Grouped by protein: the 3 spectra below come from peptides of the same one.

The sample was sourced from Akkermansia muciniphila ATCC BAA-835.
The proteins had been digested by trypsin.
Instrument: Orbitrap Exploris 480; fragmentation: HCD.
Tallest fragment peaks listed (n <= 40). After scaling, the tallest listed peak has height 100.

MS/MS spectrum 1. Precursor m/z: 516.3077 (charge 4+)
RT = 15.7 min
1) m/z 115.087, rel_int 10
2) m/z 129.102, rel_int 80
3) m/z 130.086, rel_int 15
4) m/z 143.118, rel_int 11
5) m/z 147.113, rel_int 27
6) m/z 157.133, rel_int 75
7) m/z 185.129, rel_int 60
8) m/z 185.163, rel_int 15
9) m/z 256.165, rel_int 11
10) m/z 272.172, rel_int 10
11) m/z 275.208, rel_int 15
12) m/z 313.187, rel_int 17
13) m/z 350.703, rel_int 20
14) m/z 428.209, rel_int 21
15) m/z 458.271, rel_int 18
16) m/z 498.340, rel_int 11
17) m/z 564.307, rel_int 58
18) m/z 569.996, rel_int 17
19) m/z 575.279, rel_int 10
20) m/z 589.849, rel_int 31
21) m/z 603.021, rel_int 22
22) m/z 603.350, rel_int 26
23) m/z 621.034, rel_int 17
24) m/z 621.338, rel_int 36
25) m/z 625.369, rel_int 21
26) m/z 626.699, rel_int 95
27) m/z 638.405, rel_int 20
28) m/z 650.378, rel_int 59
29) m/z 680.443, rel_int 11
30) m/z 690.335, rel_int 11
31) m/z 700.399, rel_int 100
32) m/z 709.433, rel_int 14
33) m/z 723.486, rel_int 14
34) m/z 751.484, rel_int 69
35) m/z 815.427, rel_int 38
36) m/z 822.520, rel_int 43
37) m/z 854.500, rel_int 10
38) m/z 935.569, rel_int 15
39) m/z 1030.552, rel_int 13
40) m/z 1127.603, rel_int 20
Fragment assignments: 147.113 [y1 +K] | 275.208 [y2 +K] | 603.350 [y5 +AQE] | 700.399 [y6 +P] | 350.703 [y6^2+] | 815.427 [y7 +D] | 1030.552 [y9 +SK] | 1127.603 [y10 +P] | 564.307 [y10^2+] | 854.500 [y15^2+] | 569.996 [y15^3+] | 603.021 [y16^3+ +V] | 626.699 [y17^3+ +A] | 650.378 [y18^3+ +A] | 185.129 [b2 +LA] | 256.165 [b3 +A] | 709.433 [b7] | 822.520 [b8 +L] | 129.102 [y1-H2O] | 130.086 [y1-NH3] | 157.133 [a2] | 313.187 [int PSK]
Leading candidate: LAAVTRPLLPSKDPAQEKK
How sure: high, 99%

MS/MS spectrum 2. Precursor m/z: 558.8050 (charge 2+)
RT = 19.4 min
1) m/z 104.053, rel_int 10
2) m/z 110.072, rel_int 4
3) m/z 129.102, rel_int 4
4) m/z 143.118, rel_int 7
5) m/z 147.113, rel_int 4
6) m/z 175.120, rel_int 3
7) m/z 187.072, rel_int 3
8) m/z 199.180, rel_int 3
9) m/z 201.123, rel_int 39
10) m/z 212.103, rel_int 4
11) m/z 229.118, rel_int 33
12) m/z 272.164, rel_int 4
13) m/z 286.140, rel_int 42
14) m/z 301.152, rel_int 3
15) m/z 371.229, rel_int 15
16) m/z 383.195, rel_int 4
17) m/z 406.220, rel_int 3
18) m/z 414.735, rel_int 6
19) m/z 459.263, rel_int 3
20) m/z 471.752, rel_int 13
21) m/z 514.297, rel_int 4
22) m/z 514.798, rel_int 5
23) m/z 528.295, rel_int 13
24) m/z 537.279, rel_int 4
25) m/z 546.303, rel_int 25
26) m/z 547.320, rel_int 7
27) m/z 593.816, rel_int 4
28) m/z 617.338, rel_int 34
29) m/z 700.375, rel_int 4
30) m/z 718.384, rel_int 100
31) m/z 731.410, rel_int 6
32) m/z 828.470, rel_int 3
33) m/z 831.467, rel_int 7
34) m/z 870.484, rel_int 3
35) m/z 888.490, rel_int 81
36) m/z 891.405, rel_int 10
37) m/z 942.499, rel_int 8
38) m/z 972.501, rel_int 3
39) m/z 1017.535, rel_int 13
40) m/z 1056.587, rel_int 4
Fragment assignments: 175.120 [y1 +R] | 459.263 [y4 +NLG] | 546.303 [y5 +S] | 617.338 [y6 +A] | 718.384 [y7 +T] | 831.467 [y8 +I] | 888.490 [y9 +G] | 1017.535 [y10 +E] | 229.118 [b2 +VE] | 286.140 [b3 +G] | 942.499 [b10] | 528.295 [y5-H2O] | 700.375 [y7-H2O] | 870.484 [y9-H2O] | 201.123 [a2] | 187.072 [int EG]
Leading candidate: VEGITASNLGR
How sure: high, 99%

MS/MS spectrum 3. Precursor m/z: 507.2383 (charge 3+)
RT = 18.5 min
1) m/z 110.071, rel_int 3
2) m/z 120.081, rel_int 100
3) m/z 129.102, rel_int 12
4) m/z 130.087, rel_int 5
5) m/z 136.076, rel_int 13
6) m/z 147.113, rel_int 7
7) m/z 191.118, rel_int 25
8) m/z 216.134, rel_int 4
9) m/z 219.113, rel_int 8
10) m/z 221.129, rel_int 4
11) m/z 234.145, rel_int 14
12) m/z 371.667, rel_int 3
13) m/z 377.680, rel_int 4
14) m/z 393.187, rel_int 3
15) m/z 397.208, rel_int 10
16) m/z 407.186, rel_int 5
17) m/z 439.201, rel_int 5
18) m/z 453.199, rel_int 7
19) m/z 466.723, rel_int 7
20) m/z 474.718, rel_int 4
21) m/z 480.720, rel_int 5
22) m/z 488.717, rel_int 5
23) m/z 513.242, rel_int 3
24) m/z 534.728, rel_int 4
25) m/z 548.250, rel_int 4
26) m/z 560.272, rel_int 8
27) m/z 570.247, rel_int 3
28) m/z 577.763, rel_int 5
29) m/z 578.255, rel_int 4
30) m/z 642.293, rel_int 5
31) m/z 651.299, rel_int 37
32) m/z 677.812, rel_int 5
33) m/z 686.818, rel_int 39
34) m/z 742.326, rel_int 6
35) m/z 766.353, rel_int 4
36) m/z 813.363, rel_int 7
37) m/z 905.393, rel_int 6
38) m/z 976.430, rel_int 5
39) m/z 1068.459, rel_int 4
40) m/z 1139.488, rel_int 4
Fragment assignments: 147.113 [y1 +K] | 234.145 [y2 +S] | 397.208 [y3 +Y] | 560.272 [y4 +Y] | 377.680 [y6^2+ +GH] | 513.242 [y8^2+ +RD] | 577.763 [y9^2+ +E] | 651.299 [y10^2+ +F] | 686.818 [y11^2+ +A] | 219.113 [b2 +FA] | 766.353 [b6] | 480.720 [b8^2+ +GH] | 129.102 [y1-H2O] | 130.087 [y1-NH3] | 216.134 [y2-H2O] | 642.293 [y10-H2O^2+] | 677.812 [y11-H2O^2+] | 191.118 [a2] | 548.250 [int FERD] | 110.071 [H immonium] | 120.081 [F immonium] | 136.076 [Y immonium]
Leading candidate: FAFERDGHYYSK
How sure: high, 99%

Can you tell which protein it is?
Uncharacterized protein (Amuc_0464, B2UNJ0).

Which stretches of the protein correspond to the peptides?
FAFERDGHYYSK (55-66), VEGITASNLGR (102-112), LAAVTRPLLPSKDPAQEKK (170-188).

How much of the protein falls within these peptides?
42/209 residues (20%).